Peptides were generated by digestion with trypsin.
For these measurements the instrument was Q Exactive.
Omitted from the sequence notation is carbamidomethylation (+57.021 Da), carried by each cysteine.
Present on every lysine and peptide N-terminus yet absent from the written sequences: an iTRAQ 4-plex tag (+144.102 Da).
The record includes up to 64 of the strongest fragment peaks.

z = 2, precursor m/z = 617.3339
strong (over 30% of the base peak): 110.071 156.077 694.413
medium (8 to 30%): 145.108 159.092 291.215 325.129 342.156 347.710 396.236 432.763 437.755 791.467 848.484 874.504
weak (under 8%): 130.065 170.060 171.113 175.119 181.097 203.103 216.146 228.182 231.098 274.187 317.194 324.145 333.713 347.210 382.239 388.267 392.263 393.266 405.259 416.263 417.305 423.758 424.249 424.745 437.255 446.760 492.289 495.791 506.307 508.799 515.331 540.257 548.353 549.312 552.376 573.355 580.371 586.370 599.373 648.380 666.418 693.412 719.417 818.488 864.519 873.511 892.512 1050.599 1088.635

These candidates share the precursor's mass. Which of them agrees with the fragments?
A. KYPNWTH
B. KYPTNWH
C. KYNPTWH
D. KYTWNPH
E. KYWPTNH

Answer: C, KYNPTWH.

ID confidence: secure
Peak labels: 156.077: y1, 342.156: y2, 540.257: y4, 417.305: b1, 580.371: b2, 694.413: b3, 791.467: b4, 396.236: b4^2, 892.512: b5, 446.760: b5^2, 324.145: y2-H2O, 874.504: b5-H2O, 437.755: b5-H2O^2, 552.376: a2, 666.418: a3, 864.519: a5, 110.071: imm(H), 159.092: imm(W), 145.108: cleaved tag